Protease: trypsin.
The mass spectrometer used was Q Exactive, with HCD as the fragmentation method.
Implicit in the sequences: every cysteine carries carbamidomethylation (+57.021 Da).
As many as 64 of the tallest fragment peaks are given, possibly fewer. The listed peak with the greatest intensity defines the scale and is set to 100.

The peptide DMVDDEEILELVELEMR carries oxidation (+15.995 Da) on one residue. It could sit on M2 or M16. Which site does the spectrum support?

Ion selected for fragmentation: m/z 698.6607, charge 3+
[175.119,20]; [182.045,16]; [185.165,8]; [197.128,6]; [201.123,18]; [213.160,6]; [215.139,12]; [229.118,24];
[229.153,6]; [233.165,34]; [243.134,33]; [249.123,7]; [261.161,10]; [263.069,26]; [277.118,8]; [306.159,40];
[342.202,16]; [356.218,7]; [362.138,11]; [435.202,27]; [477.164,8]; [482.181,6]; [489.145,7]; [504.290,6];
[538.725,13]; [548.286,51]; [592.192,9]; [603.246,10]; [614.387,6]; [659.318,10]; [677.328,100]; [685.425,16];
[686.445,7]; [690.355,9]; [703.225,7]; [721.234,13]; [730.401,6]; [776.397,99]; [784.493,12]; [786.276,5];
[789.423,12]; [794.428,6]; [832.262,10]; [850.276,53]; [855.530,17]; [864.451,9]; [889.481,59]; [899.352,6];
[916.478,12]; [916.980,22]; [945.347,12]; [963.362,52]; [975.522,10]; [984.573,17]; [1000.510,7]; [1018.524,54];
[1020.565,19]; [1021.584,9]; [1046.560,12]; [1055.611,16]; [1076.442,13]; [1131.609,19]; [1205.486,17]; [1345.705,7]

DM[Oxidation]VDDEEILELVELEMR, modified at M2. M2 accounts for y5 at 677.328, y6 at 776.397 and y7 at 889.481, which M16 cannot do.

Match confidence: 0.99
Annotation:
175.119: y1
306.159: y2
435.202: y3
548.286: y4
677.328: y5
776.397: y6
889.481: y7
1018.524: y8
1131.609: y9
263.069: b2
362.138: b3
477.164: b4
592.192: b5
721.234: b6
850.276: b7
963.362: b8
1076.442: b9
1205.486: b10
659.318: y5-H2O
1000.510: y8-H2O
703.225: b6-H2O
786.276: b7-CH4SO
832.262: b7-H2O
945.347: b8-H2O
185.165: LV-CO internal
201.123: VE-CO internal
213.160: LV internal
215.139: EI-CO internal
229.118: VE internal
243.134: EI internal
342.202: ELV internal
356.218: EIL internal
489.145: DDEE internal